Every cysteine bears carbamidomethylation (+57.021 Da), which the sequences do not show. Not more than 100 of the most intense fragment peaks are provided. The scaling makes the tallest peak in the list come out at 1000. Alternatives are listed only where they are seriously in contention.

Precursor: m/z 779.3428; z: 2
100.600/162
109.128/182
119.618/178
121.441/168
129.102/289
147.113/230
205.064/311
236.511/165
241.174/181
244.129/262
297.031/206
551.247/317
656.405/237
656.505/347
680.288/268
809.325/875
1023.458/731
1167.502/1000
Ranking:
1. VSGM[Oxidation]GSTIEEM[Oxidation]EQK (99%)
Molecular formula: C61H104N16O27S2; Monoisotopic mass: 1556.6698 Da; Explained intensity: 70%; Bond coverage: 7 of 13; Protein's organism: Dictyostelium discoideum; Order not shown by the fragments: V1-G3, G5-S6, T7-I8, M11-Q13
Ions assigned: [(147.113, "y1"), (551.247, "y4"), (680.288, "y5"), (809.325, "y6"), (1023.458, "y8"), (1167.502, "y10"), (244.129, "b3"), (129.102, "y1-H2O"), (205.064, "internal-GM[Oxidation]")]

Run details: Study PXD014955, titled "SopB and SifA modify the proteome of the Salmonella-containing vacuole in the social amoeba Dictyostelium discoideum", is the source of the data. Organisms in this study: Dictyostelium discoideum and Salmonella enterica subsp. enterica serovar Typhimurium str. 14028S. Sample details: fraction: gel slice 4. Digestion enzyme: trypsin. How were the spectra acquired? On Q Exactive, using HCD.